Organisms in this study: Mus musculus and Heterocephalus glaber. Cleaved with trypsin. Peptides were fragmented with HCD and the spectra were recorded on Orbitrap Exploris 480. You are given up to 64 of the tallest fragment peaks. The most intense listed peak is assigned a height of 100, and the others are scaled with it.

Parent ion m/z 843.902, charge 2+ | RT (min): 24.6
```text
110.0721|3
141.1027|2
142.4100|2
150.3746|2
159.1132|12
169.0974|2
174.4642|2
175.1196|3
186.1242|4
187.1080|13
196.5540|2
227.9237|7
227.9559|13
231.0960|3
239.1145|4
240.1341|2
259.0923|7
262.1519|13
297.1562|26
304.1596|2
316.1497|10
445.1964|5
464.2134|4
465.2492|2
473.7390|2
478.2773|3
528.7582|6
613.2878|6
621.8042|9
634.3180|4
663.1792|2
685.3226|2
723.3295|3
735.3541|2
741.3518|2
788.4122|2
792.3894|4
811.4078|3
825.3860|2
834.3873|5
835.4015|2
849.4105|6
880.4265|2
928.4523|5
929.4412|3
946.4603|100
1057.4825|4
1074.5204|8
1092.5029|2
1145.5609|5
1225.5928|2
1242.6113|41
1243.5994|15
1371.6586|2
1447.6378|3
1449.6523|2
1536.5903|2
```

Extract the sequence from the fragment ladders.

The neutral mass of the precursor (m/z 843.902, 2+) is 1685.789 Da.

y series, reading in from the C-terminus, initial value water plus a proton (19.018):
y1 175.1196: +156.1018 = R
y2 262.1519: +87.0323 = S
y4 464.2134: +202.0615 = a gap, perhaps A + M, or D + S
y6 634.3180: +170.1046 = a gap, perhaps A + V, or G + L/I
y7 735.3541: +101.0361 = T
y8 792.3894: +57.0353 = G
y9 849.4105: +57.0211 = G
y10 946.4603: +97.0498 = P
y11 1074.5204: +128.0601 = Q
y12 1145.5609: +71.0405 = A
y13 1242.6113: +97.0504 = P
y14 1371.6586: +129.0473 = E
End of the y ladder to MH+: 315.14 = a gap, perhaps E + W

Start at 1.007 (a proton) and follow the b series from the N-terminus:
b2 187.1080: +186.1007 = a gap, perhaps S + V
b3 316.1497: +129.0417 = E
b4 445.1964: +129.0467 = E
b6 613.2878: +168.0914 = a gap, perhaps A + P
b7 741.3518: +128.0640 = Q

Combined: (186.1007 Da)EEPAQPGGT(170.1046 Da)(202.0615 Da)SR. These steps give only the mass of each gap.

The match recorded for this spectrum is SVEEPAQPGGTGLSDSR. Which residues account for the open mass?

Gap 186.1007 -> SV (186.100)
Gap 170.1046 -> GL (170.106)
Gap 202.0615 -> SD (202.059)
The whole peptide comes to 1685.786 Da, against 1685.789 measured.

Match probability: 99%
Annotated peaks: 175.1196 is y1, 262.1519 is y2, 464.2134 is y4, 634.3180 is y6, 735.3541 is y7, 792.3894 is y8, 849.4105 is y9, 946.4603 is y10, 473.7390 is y10²⁺, 1074.5204 is y11, 1145.5609 is y12, 1242.6113 is y13, 621.8042 is y13²⁺, 1371.6586 is y14, 187.1080 is b2, 316.1497 is b3, 445.1964 is b4, 613.2878 is b6, 741.3518 is b7, 928.4523 is y10-H2O, 929.4412 is y10-NH3, 1057.4825 is y11-NH3, 528.7582 is y11-H2O²⁺, 1225.5928 is y13-NH3, 169.0974 is b2-H2O, 723.3295 is b7-H2O, 1092.5029 is b12-H2O, 159.1132 is a2, 835.4015 is prec-NH3²⁺, 259.0923 is int. EE, 297.1562 is int. PAQ